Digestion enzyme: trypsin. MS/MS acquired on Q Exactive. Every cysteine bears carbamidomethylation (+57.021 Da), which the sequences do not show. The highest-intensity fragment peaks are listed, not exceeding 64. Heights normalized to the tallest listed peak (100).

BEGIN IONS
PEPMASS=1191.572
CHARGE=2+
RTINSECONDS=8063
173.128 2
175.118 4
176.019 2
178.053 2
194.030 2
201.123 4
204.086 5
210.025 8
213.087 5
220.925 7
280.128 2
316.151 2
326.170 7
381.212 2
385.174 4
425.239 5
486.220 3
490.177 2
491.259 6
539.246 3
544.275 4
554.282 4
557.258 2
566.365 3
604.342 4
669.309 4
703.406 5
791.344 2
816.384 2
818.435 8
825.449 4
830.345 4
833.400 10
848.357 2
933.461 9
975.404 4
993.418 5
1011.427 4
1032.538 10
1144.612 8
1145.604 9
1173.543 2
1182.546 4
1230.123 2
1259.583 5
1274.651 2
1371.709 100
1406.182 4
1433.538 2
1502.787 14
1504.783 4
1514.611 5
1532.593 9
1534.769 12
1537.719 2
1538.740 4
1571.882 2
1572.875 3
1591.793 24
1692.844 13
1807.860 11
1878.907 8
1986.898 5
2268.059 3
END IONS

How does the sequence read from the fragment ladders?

Taking the precursor at m/z 1191.572 with its charge of 2+, we get a neutral mass of 2381.129 Da.

y ions, from the C-terminus, starting at water plus a proton (19.018):
y1 175.118: +156.100 = R
y 491.259: +316.141 = a gap that could be C(+57.02) + R
y 604.342: +113.083 = L/I
y 703.406: +99.064 = V
y 818.435: +115.029 = D
y 933.461: +115.026 = D
y 1032.538: +99.077 = V
y 1145.604: +113.066 = L/I
y 1274.651: +129.047 = E
y 1371.709: +97.058 = P
y 1534.769: +163.060 = Y
y 1591.793: +57.024 = G
y 1692.844: +101.051 = T
y 1807.860: +115.016 = D
y 1878.907: +71.047 = A
What is left from the last y ion to MH+: 503.23 = a gap, not read here

b ladder, starting at 1.007 for a proton, read from the N-terminus:
b2 201.123: +200.116 = a gap that could be L/I + S, or T + V
b3 316.151: +115.028 = D
b 791.344: +475.193 = a gap, not read here
b 848.357: +57.013 = G
b 1011.427: +163.070 = Y

b 316.151 plus y 1878.907 differs from the neutral mass plus two protons by 188.09 = a gap that could be S + T

That gives <gap 200.116>D<gap 188.09>ADTGYPELVDDVL<gap 316.141>R; these steps do not settle the rest. Read L as L or I.

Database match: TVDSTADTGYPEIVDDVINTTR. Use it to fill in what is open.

The gap of 200.116 is TV, calculated 200.116.
The gap of 188.09 is ST, calculated 188.080.
The gap of 316.141 is NTT, calculated 316.138.
The whole peptide comes to 2381.123 Da, against 2381.129 measured.

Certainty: 0.99
Peaks accounted for: 173.128 = a2, 175.118 = y1, 201.123 = b2, 316.151 = b3, 385.174 = b4-H2O, 486.220 = b5-H2O, 491.259 = y4, 554.282 = internal-PEIVD, 557.258 = b6-H2O, 604.342 = y5, 669.309 = internal-PEIVDD, 703.406 = y6, 791.344 = b8, 818.435 = y7, 830.345 = b9-H2O, 848.357 = b9, 933.461 = y8, 993.418 = b10-H2O, 1011.427 = b10, 1032.538 = y9, 1145.604 = y10, 1182.546 = precursor-H2O++, 1274.651 = y11, 1371.709 = y12, 1534.769 = y13, 1591.793 = y14, 1692.844 = y15, 1807.860 = y16, 1878.907 = y17